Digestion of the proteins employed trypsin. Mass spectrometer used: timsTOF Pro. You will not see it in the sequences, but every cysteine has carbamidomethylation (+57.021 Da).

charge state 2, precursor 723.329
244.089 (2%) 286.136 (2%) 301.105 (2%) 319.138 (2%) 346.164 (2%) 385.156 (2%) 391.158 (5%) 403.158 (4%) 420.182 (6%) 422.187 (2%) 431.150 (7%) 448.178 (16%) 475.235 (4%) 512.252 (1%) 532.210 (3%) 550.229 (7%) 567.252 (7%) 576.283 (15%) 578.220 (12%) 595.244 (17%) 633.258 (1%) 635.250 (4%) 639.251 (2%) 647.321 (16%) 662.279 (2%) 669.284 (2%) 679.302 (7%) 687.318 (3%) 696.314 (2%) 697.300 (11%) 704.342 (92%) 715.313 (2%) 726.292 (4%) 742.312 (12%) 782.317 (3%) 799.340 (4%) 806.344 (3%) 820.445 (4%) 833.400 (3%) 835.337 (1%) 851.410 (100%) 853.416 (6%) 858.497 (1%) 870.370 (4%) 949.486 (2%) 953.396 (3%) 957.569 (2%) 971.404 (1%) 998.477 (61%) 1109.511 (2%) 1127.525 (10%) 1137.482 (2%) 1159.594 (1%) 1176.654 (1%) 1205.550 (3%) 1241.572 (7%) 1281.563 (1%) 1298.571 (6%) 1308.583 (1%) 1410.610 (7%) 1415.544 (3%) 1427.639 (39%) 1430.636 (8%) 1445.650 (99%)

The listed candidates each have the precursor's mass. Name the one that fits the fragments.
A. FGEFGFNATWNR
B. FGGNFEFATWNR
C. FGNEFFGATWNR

Candidate C. The b and y ion matches total 7 for A, 7 for B and 15 for C.

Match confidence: 0.99
Ion assignments: 851.410 = y(7) | 1445.650 = parent | 704.342 = y(6) | 998.477 = y(8) | 595.244 = b(5) | 448.178 = b(4) | 647.321 = y(5) | 576.283 = y(4) | 742.312 = b(6) | 578.220 = b(5)-NH3 | 1127.525 = y(9) | 431.150 = b(4)-NH3 | 567.252 = a(5) | 1241.572 = y(10) | 420.182 = a(4) | 1298.571 = y(11) | 391.158 = internal-NEF | 799.340 = b(7) | 475.235 = y(3) | 870.370 = b(8) | 833.400 = y(7)-H2O | 782.317 = b(7)-NH3 | 953.396 = b(9)-H2O | 687.318 = y(6)-NH3 | 1109.511 = y(9)-H2O | 319.138 = b(3) | 244.089 = internal-NE | 1281.563 = y(11)-NH3 | 971.404 = b(9)